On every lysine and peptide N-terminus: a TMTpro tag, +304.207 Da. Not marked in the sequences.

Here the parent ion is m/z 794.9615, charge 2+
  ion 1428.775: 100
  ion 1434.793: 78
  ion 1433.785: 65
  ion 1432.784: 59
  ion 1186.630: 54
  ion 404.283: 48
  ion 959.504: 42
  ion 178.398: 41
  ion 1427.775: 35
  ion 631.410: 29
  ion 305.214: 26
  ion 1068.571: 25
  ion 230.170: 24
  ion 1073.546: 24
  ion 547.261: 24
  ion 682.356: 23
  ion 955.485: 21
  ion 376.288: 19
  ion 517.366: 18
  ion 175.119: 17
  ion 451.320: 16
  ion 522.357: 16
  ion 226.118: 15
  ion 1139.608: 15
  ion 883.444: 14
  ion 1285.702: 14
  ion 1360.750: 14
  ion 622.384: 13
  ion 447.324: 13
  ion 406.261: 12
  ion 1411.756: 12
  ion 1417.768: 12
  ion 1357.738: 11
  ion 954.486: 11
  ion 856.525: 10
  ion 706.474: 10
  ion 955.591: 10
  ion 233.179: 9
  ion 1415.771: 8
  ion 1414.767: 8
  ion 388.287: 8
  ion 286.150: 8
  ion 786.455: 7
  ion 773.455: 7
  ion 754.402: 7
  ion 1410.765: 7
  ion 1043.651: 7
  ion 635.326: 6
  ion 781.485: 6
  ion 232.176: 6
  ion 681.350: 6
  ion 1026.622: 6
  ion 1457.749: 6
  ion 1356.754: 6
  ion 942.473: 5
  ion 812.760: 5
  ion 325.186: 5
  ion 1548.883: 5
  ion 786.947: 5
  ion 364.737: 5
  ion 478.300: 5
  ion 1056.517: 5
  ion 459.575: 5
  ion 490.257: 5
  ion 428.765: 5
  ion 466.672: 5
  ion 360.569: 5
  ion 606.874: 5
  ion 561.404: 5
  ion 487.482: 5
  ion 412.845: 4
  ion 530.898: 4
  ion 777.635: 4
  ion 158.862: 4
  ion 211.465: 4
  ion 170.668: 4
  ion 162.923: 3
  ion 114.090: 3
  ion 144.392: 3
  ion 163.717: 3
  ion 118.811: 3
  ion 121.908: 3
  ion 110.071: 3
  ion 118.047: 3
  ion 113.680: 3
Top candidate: TNSFEALAK (strong)
Modified residues: only the fixed ones
Chemical formula: C59[13C]14H119N13[15N]4O21
Calculated monoisotopic mass: 1587.9118 Da
Error: -2.1 ppm
Intensity explained: 10%
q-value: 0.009
From protein: Peptidyl-prolyl cis-trans isomerase ESS1 (ESS1, P22696)
Protein positions: 107-115
Species: Saccharomyces cerevisiae
Fragment matches: 451.320 (y1), 522.357 (y2), 706.474 (y4), 406.261 (b1), 754.402 (b4), 883.444 (b5), 954.486 (b6), 786.455 (prec-NH3++), 305.214 (tag ion)

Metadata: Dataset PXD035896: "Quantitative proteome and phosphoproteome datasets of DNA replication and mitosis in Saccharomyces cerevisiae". The sample derives from Saccharomyces cerevisiae. Sample conditions: strain: W303; material: cells; genotype: wild type; medium: YEPD (yeast extract, peptone, glucose); method: TMT isobaric labelling. For digestion, trypsin was used. MS2 fragmentation method: HCD.